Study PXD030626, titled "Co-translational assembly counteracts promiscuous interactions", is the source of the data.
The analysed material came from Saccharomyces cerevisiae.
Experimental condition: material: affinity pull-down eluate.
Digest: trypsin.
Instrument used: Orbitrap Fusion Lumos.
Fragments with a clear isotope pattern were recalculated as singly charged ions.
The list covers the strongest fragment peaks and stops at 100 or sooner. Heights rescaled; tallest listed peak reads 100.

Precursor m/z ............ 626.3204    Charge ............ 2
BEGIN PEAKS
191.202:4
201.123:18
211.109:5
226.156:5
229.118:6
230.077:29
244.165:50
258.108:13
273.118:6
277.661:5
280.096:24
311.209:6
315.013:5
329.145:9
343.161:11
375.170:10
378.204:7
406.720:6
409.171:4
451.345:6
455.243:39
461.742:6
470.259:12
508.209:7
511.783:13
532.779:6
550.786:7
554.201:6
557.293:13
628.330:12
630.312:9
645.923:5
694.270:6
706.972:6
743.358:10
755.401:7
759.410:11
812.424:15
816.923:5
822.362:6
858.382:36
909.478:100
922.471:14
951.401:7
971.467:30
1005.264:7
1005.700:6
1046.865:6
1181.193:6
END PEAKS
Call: NDLPGPEEKPR - strong
Monoisotopic mass: 1250.6255 Da
Mass error: +0.6 ppm
Share of listed intensity explained: 35%
Cleavages seen: 4 of 10
Order taken from the database: N1-D2, P6-R11
Fragment annotation: b(2) (230.08), b(3) (343.16), y(6)(2+) (378.20), y(7)(2+) (406.72), y(8)(2+) (455.24), y(9)(2+) (511.78), y(6) (755.40), y(7) (812.42), y(8) (909.48)